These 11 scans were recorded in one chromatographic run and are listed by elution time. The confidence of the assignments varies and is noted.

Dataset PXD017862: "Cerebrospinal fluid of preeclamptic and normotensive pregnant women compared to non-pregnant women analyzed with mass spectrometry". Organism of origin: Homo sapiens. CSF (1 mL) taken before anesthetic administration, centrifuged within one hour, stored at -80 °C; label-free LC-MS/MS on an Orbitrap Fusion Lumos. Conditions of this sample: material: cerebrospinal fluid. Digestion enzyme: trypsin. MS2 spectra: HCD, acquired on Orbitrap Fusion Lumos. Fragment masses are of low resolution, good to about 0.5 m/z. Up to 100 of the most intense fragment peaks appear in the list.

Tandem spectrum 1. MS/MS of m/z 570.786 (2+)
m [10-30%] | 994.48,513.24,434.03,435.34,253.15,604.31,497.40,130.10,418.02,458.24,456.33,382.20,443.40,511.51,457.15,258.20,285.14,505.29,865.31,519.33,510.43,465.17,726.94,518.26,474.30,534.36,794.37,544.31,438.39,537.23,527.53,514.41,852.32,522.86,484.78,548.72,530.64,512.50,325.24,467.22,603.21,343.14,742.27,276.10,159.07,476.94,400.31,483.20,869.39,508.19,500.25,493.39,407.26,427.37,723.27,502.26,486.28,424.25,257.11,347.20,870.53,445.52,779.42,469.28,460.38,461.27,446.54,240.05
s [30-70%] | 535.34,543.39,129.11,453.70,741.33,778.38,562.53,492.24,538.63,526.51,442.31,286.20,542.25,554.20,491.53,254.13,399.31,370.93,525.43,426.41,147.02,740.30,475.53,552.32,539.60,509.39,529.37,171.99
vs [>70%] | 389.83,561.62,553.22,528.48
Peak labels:
147.02  y1
276.10  y2
347.20  y3
604.31  y6
741.33  y7
869.39  y8
435.34  y8^2
535.34  y10^2
159.07  b2
537.23  b5
723.27  b7
794.37  b8
865.31  b9
994.48  b10
129.11  y1-H2O
254.13  b3-H2O
382.20  b4-H2O
519.33  b5-H2O
561.62  precursor-H2O^2
742.27  y7 M+1
Best candidate: ASLQHGQ[Deamidated]AAEK
Estimated confidence: 90%
Lower-ranked matches: none found
PTMs: deamidation on Q7
From protein: Golgi-associated kinase 1B (GASK1B, Q6UWH4)
Location: 58-68

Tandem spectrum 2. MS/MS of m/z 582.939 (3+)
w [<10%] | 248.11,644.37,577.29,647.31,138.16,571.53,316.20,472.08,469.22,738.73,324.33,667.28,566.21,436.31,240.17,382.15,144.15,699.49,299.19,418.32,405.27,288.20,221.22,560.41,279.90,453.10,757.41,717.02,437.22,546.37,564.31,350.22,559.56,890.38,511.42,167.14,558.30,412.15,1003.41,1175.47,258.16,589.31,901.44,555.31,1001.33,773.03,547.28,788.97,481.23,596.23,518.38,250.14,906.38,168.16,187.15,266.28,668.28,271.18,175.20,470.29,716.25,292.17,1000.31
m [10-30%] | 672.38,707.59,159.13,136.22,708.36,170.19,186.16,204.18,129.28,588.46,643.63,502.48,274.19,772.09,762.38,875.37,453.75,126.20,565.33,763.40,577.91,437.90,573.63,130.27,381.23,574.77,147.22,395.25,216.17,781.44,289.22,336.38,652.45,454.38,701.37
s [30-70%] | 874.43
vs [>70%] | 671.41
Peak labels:
175.20  y1
289.22  y2
418.32  y3
546.37  y4
647.31  y5
324.33  y5^2
762.38  y6
890.38  y7
1003.41  y8
502.48  y8^2
1175.47  y10
588.46  y10^2
652.45  y11^2
316.20  b2
271.18  y2-H2O
299.19  b2-NH3
555.31  b4-NH3
288.20  a2
577.29  precursor-H2O^3
159.13  immonium W
Best candidate: WQ[Deamidated]QQGDLQDTKENR
Estimated confidence: 98%
Lower-ranked matches: none found
PTMs: deamidation on Q2
From protein: Secretogranin-1 (CHGB, P05060)
Location: 483-496

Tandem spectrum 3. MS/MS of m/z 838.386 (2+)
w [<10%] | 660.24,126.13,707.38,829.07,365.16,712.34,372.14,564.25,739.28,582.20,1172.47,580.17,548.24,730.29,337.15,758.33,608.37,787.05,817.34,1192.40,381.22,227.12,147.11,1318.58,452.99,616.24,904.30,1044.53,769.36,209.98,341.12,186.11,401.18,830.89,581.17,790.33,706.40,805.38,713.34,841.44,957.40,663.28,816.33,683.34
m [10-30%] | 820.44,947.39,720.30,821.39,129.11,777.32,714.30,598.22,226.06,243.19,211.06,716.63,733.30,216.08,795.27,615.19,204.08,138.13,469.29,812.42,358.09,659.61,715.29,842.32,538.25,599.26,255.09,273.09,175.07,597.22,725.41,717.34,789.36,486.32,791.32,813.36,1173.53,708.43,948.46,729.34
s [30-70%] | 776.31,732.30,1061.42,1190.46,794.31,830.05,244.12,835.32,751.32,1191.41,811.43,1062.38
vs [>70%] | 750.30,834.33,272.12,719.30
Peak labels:
175.07  y1
272.12  y2
401.18  y3
548.24  y4
719.30  y6
834.33  y7
947.39  y8
1061.42  y9
1190.46  y10
1318.58  y11
244.12  b2
358.09  b3
486.32  b4
615.19  b5
729.34  b6
842.32  b7
957.40  b8
255.09  y2-NH3
816.33  y7-H2O
817.34  y7-NH3
1172.47  y10-H2O
226.06  b2-H2O
341.12  b3-NH3
597.22  b5-H2O
598.22  b5-NH3
712.34  b6-NH3
216.08  a2
616.24  b5 M+1
720.30  y6 M+1
835.32  y7 M+1
948.46  y8 M+1
1062.38  y9 M+1
1191.41  y10 M+1
Best candidate: NENKENIN[Deamidated]GNFEPR
Estimated confidence: 90%
Lower-ranked matches: NENKENINGN[Deamidated]FEPR, probability 5%
PTMs: deamidation on N8
From protein: Isoform 3 of Autotaxin (ENPP2, Q13822-3)
Location: 604-617

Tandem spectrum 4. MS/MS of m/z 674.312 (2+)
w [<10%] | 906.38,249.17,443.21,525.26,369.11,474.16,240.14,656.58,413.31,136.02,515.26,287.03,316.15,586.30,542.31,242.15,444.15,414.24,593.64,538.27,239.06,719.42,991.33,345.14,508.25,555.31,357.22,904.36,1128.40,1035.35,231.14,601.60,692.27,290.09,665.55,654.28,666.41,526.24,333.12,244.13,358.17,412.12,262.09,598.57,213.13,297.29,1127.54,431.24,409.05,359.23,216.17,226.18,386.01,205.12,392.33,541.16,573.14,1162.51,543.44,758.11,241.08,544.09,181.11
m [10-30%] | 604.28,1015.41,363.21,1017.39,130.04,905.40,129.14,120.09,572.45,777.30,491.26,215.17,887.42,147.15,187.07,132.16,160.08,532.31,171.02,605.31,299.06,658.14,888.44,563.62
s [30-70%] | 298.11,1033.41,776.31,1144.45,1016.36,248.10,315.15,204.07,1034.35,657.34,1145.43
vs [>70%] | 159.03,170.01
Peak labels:
147.15  y1
248.10  y2
363.21  y3
491.26  y4
604.28  y5
719.42  y6
776.31  y7
905.40  y8
1033.41  y9
315.15  b2
443.21  b3
129.14  y1-H2O
130.04  y1-NH3
231.14  y2-NH3
345.14  y3-H2O
474.16  y4-NH3
586.30  y5-H2O
887.42  y8-H2O
1015.41  y9-H2O
1144.45  y10-NH3
298.11  b2-NH3
555.31  b4-NH3
605.31  y5 M+1
777.30  y7 M+1
888.44  y8-H2O M+1
906.38  y8 M+1
1034.35  y9 M+1
1145.43  y10-NH3 M+1
Best candidate: WQQQ[Deamidated]GDLQDTK
Estimated confidence: 85%
Lower-ranked matches: WQQ[Deamidated]QGDLQDTK, probability 15%
PTMs: deamidation on Q4
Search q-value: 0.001
From protein: Secretogranin-1 (CHGB, P05060)
Location: 483-493

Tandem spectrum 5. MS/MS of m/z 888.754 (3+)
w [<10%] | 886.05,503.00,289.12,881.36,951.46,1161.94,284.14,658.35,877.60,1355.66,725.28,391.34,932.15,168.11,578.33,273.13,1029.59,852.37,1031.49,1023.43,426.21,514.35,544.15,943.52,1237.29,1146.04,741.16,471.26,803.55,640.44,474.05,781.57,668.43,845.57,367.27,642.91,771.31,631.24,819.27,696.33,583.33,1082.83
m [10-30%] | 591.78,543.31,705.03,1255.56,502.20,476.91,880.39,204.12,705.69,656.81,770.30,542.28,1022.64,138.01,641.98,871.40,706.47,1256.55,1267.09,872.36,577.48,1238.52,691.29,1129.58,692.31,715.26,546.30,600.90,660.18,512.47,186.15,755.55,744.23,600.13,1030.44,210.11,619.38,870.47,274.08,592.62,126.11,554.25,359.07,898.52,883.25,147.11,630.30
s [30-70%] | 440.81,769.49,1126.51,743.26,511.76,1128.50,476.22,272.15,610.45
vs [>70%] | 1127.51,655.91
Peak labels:
543.31  y5
658.35  y6
943.52  y9
1030.44  y10
1127.51  y11
1255.56  y12
502.20  b4
630.30  b6
743.26  b7
880.39  b8
440.81  b8^2
951.46  b9
476.22  b9^2
511.76  b10^2
591.78  b11^2
655.91  b12^2
769.49  b14^2
640.44  y6-H2O
725.28  b7-H2O
696.33  b13-H2O^2
359.07  a3
272.15  y2 or b2
852.37  a8 or b16-H2O^2
544.15  y5 M+1
744.23  b7 M+1
881.36  b8 M+1
1031.49  y10 M+1
1128.50  y11 M+1
1256.55  y12 M+1
Best candidate: RDDDGALHAAC[Carbamidomethyl]QVQPSATLDAAQ[Deamidated]PR
Estimated confidence: 80%
Lower-ranked matches: none found

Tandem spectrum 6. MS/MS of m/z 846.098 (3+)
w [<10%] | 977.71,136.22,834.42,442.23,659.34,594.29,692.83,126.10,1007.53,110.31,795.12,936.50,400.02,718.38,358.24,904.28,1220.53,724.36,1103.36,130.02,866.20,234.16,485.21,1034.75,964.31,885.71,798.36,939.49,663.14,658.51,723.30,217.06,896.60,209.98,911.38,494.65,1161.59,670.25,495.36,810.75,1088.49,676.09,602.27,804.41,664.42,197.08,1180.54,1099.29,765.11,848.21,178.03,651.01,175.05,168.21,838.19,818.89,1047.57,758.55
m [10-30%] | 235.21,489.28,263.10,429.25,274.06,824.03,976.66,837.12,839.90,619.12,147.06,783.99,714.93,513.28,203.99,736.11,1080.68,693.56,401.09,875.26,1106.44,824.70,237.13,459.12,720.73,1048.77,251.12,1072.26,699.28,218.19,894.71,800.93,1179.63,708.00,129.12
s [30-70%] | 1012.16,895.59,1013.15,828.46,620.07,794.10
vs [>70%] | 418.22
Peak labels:
147.06  y1
218.19  y2
459.12  y4
936.50  y8
1179.63  y10
765.11  y13^2
1012.16  y17^2
1080.68  y18^2
758.55  y19^3
263.10  b2
513.28  b4
1007.53  b8
1106.44  b9
736.11  b12^2
894.71  b15^2
1103.36  b18^2
129.12  y1-H2O
442.23  y4-NH3
1047.57  y9-H2O
1161.59  y10-H2O
358.24  b3-H2O
1088.49  b9-H2O
235.21  a2
839.90  precursor-H2O^3
136.22  immonium Y
1180.54  y10 M+1
Best candidate: VYIHPFHLVIHNESTC[Carbamidomethyl]EQLAK via the M+1 peak
Estimated confidence: 75%
Lower-ranked matches: VYIHPFHLVIHN[Deamidated]ESTC[Carbamidomethyl]EQLAK, probability 15%
From protein: Angiotensinogen (AGT, P01019)
Location: 27-47

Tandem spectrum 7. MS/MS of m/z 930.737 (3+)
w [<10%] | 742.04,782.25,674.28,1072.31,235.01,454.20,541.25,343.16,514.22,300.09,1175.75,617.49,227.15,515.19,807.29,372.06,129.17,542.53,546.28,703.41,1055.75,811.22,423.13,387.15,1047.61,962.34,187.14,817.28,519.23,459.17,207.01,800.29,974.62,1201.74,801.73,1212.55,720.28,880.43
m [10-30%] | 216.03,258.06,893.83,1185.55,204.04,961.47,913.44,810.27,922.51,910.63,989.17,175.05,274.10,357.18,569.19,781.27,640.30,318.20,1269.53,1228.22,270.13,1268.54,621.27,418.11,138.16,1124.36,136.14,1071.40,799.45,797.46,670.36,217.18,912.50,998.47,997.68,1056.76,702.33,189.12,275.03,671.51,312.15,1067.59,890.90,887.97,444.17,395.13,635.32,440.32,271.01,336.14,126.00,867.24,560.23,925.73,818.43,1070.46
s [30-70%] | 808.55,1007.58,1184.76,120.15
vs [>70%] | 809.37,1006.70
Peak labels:
175.05  y1
312.15  y2
440.32  y3
569.19  y4
670.36  y5
817.28  y6
961.47  y8
1124.36  y9
1268.54  y11
893.83  y15^2
1006.70  y17^2
1184.76  y20^2
1228.22  y21^2
189.12  b2
336.14  b3
423.13  b4
120.15  immonium F
136.14  immonium Y
962.34  y8 M+1
Best candidate: TSFSPC[Carbamidomethyl]VPQC[Carbamidomethyl]Q[Deamidated]TQGSYGSFTEQHR
Estimated confidence: 25%
Lower-ranked matches: TSFSPC[Carbamidomethyl]VPQC[Carbamidomethyl]QTQ[Deamidated]GSYGSFTEQHR, probability 25%; TSFSPC[Carbamidomethyl]VPQ[Deamidated]C[Carbamidomethyl]QTQGSYGSFTEQHR, probability 10%

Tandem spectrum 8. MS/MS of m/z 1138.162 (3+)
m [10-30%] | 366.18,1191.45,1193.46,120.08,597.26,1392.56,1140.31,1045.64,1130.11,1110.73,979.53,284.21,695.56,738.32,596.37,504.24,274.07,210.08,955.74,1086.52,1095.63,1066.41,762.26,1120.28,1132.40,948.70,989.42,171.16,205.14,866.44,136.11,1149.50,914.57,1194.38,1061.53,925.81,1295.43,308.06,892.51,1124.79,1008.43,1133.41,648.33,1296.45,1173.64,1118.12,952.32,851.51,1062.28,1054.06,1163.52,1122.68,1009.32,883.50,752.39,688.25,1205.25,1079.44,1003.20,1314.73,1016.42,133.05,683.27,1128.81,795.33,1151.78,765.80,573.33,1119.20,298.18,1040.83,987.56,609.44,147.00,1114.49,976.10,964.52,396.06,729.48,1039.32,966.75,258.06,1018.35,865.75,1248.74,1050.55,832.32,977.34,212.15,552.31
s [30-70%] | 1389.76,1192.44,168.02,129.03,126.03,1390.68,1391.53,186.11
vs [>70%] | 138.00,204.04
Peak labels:
147.00  y1
138.00  y2^2
504.24  y4
762.26  y6
1008.43  y8
1095.63  y9
1192.44  y10
1050.55  y18^2
126.03  b2^2
648.33  b5
1079.44  b9
955.74  b16^2
129.03  y1-H2O
832.32  b7-H2O
1061.53  b9-H2O
1149.50  b10-NH3
1132.40  precursor-H2O^3
120.08  immonium F
136.11  immonium Y
1193.46  y10 M+1
Best candidate: YSFLHDSQTSFC[Carbamidomethyl]FSDSIPTPSN[Deamidated]MEETQQK
Estimated confidence: 80%
Lower-ranked matches: none found

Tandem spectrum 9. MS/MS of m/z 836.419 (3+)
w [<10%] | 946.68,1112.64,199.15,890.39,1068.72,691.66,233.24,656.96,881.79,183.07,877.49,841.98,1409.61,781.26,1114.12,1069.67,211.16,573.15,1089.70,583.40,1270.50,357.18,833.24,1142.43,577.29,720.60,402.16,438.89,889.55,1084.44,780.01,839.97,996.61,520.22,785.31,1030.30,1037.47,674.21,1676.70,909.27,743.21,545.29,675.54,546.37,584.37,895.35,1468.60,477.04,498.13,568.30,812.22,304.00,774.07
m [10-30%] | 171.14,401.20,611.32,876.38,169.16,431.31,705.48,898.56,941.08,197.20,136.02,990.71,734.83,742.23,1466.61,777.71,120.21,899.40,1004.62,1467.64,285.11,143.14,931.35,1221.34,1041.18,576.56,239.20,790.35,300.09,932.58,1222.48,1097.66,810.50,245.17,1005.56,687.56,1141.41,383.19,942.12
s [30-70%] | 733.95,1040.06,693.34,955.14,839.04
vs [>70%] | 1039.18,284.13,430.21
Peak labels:
430.21  y4
545.29  y5
955.14  y8
1084.44  y9
1141.41  y10
1270.50  y11
1466.61  y13
733.95  y13^2
790.35  y14^2
1676.70  y15
839.04  y15^2
889.55  y16^2
1039.18  b18^2
245.17  y2-NH3
199.15  a2
120.21  immonium F
431.31  y4 M+1
1142.43  y10 M+1
1467.64  y13 M+1
Best candidate: LLFPVC[Carbamidomethyl]TPLPVEGELC[Carbamidomethyl]HDPASR
Estimated confidence: 98%
Lower-ranked matches: none found
PTMs: carbamidomethylation on C6 and carbamidomethylation on C16
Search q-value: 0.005
From protein: Dickkopf-related protein 3 (DKK3, Q9UBP4)
Location: 226-247

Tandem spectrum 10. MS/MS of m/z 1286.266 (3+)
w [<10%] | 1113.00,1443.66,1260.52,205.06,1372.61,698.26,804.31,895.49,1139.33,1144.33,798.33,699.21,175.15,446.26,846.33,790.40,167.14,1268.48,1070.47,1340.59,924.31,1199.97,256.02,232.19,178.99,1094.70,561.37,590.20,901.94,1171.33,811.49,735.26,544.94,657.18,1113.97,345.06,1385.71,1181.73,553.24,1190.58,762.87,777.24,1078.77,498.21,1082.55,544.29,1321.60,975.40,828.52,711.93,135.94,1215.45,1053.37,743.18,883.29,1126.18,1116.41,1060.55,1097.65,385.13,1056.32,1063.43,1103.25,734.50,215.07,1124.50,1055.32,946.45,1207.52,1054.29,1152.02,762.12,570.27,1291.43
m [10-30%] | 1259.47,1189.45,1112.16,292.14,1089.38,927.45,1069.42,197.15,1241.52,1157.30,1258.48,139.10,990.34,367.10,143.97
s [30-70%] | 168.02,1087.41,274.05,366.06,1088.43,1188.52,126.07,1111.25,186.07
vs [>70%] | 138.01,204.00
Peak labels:
175.15  y1
232.19  y2
345.06  y3
446.26  y4
561.37  y5
804.31  y8
990.34  y10
1087.41  y11
1188.52  y12
1259.47  y13
1372.61  y14
1443.66  y15
1053.37  b9
1124.50  b10
1157.30  b22^2
1069.42  y11-H2O
1241.52  y13-H2O
135.94  immonium Y
1088.43  y11 M+1
1189.45  y12 M+1
1260.52  y13 M+1
Best candidate: LEEGTYSC[Carbamidomethyl]LATNELGSAESSVDVALATPGEGGEDTLGR via the M+1 peak
Estimated confidence: 80%
Lower-ranked matches: LEEGTYSC[Carbamidomethyl]LATN[Deamidated]ELGSAESSVDVALATPGEGGEDTLGR, probability 5%
From protein: Immunoglobulin superfamily containing leucine-rich repeat protein (ISLR, O14498)
Location: 320-357

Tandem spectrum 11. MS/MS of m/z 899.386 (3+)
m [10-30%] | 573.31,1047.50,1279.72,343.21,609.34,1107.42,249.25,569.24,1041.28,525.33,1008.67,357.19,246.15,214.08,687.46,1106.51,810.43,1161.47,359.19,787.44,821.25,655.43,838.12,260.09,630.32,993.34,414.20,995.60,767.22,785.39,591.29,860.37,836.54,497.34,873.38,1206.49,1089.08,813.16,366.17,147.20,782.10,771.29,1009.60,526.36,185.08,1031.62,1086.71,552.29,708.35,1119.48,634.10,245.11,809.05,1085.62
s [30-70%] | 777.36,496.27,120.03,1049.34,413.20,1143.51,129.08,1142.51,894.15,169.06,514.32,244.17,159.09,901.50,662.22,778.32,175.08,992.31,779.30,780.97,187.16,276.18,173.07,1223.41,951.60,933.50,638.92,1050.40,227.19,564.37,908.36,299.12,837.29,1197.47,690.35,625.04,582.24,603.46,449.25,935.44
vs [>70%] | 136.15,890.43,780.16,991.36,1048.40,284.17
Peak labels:
175.08  y1
449.25  y3
564.37  y4
837.29  y6
894.15  y7
991.36  y8
1048.40  y9
1161.47  y10
1223.41  y20^2
366.17  b3
625.04  b5
901.50  b15^2
1206.49  b10-H2O
120.03  immonium F
136.15  immonium Y
159.09  immonium W
992.31  y8 M+1
1049.34  y9 M+1
Best candidate: YSDMQWAIDNFYLGPGC[Carbamidomethyl]LDNC[Carbamidomethyl]R via the M+1 peak
Estimated confidence: 98%
Lower-ranked matches: none found
PTMs: carbamidomethylation on C17 and carbamidomethylation on C21
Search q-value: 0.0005
From protein: Reelin (RELN, P78509)
Location: 2840-2861